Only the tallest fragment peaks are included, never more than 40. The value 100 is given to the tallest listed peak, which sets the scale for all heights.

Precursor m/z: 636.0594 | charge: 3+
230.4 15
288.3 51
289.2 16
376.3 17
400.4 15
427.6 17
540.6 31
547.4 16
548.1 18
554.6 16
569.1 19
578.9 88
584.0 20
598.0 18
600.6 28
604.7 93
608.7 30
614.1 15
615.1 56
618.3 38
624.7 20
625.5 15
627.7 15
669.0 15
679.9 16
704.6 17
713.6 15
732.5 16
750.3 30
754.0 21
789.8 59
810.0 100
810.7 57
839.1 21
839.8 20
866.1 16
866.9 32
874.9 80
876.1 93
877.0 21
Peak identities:
288.3 y_2
750.3 y_6
554.6 y_7^2
598.0 y_8^2
669.0 y_10^2
704.6 y_11^2
754.0 y_12^2
789.8 y_13^2
578.9 b_8^2
627.7 b_9^2
810.0 b_12^2
540.6 b_12^3
866.9 b_13^2
400.4 b_7^2 or b_2
Matches:
  (tmt)-VAVAAASK(tmt)PHVEIR: 0.99
Molecular formula: C80[13C]8H150N22[15N]2O22 | Explained intensity: 39% | Backbone bonds with an ion: 10 of 13 | Protein match: Cellular retinoic acid-binding protein 1 (CRABP1, P29762) | Protein positions: 32-45 | Measured neutral mass: 1905.156 Da | Order taken from the database: H10-E12

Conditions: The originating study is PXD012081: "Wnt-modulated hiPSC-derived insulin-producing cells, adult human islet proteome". Sample species: Homo sapiens. The sample: run type: fraction series; material: hiPSC-derived pancreatic endocrine cells and adult pancreatic islets (mixed in TMT pool); extract: basic pH reversed-phase peptide fraction. Enzymatic digestion was performed using trypsin. Recorded with CID fragmentation (instrument: Orbitrap Fusion). The fragment scans are low resolution (about ±0.5 m/z).